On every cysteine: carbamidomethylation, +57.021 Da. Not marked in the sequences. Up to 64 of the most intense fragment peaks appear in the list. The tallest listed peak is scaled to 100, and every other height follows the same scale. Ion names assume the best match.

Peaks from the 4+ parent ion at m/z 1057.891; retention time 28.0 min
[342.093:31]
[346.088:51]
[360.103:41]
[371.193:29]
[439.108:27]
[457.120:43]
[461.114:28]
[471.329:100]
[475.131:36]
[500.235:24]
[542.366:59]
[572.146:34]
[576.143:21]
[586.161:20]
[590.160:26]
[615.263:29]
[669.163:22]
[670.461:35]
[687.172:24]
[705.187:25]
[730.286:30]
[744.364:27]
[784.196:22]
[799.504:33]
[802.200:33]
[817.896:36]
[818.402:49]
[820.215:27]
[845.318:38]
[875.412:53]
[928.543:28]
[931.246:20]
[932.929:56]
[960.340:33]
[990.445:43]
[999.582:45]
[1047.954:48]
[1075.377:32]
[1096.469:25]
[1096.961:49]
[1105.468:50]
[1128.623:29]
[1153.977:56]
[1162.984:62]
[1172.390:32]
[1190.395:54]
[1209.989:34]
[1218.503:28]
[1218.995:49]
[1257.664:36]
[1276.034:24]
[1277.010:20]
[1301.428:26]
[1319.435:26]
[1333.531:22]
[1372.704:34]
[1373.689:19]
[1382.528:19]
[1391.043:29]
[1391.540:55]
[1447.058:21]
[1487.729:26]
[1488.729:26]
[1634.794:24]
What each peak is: 342.093 = int. DED(-18.01), 346.088 = int. DDD, 360.103 = int. DED, 371.193 = b4, 457.120 = int. DDED(-18.01), 461.114 = int. DDDD, 471.329 = y4, 475.131 = int. DEDD, 500.235 = b5, 542.366 = y5, 615.263 = b6, 670.461 = y6, 730.286 = b7, 744.364 = y13++, 799.504 = y7, 817.896 = y14++, 818.402 = y14++ iso1, 845.318 = b8, 875.412 = y15++, 928.543 = y8, 932.929 = y16++, 960.340 = b9, 990.445 = y17++, 999.582 = y9, 1047.954 = y18++, 1075.377 = b10, 1096.469 = y19-H2O++, 1096.961 = y19-NH3++, 1105.468 = y19++, 1128.623 = y10, 1153.977 = y20++, 1172.390 = b11-H2O, 1190.395 = b11, 1209.989 = y21-NH3++, 1218.503 = y21++, 1218.995 = y21++ iso1, 1257.664 = y11, 1301.428 = b12-H2O, 1319.435 = b12, 1333.531 = y23++, 1372.704 = y12, 1382.528 = y24-NH3++, 1391.043 = y24++, 1391.540 = y24++ iso1, 1447.058 = y25-NH3++, 1487.729 = y13, 1488.729 = y13 iso1, 1634.794 = y14
Plausible peptides:
1) LAADEDDDDDDEEDDDED(-18.01)DDDDDFDDEEAEEKAPVKK [0.40]
2) LAADEDDDDDDEEDDDEDD(-18.01)DDDDFDDEEAEEKAPVKK [0.15]
3) LAADEDDDDDDEEDDDE(-18.01)DDDDDDFDDEEAEEKAPVKK [0.10]
4) LAADEDDDDDDEEDD(-18.01)DEDDDDDDFDDEEAEEKAPVKK [0.10]
These differ only in where the modification sits.

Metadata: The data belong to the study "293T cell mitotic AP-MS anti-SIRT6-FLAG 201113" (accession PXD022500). Source species: Homo sapiens. Experimental condition: strain: HEK293T; material: cells; treatment: paclitaxel (mitotic arrest); time: mitosis; medium: DMEM with 10% fetal bovine serum; extract: anti-FLAG immunoprecipitation, in-gel digest. Digestion enzyme: trypsin. The instrument in this experiment was Q Exactive HF; ions were fragmented by HCD.